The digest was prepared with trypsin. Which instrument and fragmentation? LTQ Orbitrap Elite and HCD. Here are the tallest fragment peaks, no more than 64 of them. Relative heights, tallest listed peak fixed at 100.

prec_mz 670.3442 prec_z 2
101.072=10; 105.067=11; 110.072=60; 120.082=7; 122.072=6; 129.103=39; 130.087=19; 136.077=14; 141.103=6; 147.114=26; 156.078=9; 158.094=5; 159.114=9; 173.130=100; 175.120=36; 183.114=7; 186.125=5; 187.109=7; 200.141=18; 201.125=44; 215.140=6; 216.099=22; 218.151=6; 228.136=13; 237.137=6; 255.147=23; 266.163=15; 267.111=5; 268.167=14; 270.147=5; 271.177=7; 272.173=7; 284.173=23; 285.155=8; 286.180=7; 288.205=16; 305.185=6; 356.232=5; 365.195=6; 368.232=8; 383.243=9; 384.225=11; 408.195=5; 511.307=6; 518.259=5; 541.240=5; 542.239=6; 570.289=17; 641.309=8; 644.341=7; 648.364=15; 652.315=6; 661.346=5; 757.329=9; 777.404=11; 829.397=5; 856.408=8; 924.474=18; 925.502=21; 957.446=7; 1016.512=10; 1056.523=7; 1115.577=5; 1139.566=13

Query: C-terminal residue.
Lysine, K.

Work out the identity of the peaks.
101.072 (Q immonium), 110.072 (H immonium), 120.082 (F immonium), 129.103 (y1-H2O), 130.087 (y1-NH3), 147.114 (y1), 173.130 (a2), 183.114 (b2-H2O), 200.141 (internal-QV-CO), 201.125 (b2), 216.099 (internal-SQ), 228.136 (internal-QV), 237.137 (internal-VH), 266.163 (y2-H2O), 267.111 (internal-EH), 270.147 (b3-H2O), 284.173 (y2), 365.195 (internal-HQV), 383.243 (y3), 511.307 (y4), 518.259 (y8-NH3^2), 542.239 (internal-QFEH), 570.289 (y9^2), 648.364 (y5), 661.346 (precursor-H2O^2), 777.404 (y6), 829.397 (b7), 924.474 (y7), 957.446 (b8), 1056.523 (b9), 1139.566 (y9)

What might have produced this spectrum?
SLSQFEHQVHK
Certainty: secure, 99%

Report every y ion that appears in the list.
y1, y2, y3, y4, y5, y6, y7 and y9.

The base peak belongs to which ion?
At m/z 173.130 the ion is a2, which denotes the first 2 residues (SL), charge 1+, minus CO.